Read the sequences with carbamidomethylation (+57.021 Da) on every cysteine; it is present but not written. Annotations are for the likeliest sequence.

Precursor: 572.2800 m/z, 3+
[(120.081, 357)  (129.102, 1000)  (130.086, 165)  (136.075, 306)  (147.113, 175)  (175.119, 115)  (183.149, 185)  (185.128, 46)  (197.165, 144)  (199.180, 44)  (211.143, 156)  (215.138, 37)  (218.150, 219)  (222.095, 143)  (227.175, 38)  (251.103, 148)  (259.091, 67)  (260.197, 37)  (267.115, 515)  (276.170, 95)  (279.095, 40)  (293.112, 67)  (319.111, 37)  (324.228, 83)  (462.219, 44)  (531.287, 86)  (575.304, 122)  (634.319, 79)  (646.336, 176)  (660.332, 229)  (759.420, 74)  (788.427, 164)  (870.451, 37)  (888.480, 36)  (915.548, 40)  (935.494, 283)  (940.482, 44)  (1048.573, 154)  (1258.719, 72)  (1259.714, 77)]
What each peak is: 147.113 y1; 218.150 y2; 462.219 y4; 575.304 y5; 646.336 y6; 759.420 y7; 129.102 y1-H2O; 130.086 y1-NH3; 870.451 y8-NH3; 267.115 a2; 120.081 immonium F; 136.075 immonium Y
Assignment: MYEEFKQLALEDAK (0.90)
Formula: C77H119N17O25S | Precursor mass error: -5.9 ppm | Explained intensity: 54% | Bond coverage: 6 of 13 | Protein: La-related protein 1 (LARP1, Q6PKG0) | Position in protein: 931-944 | Precursor neutral mass: 1713.818 Da

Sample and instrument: The analysed material came from Homo sapiens. Sample conditions: material: cultured cells; fraction: HILIC fraction 10. Proteins were cut into peptides with trypsin. The data were collected using HCD fragmentation.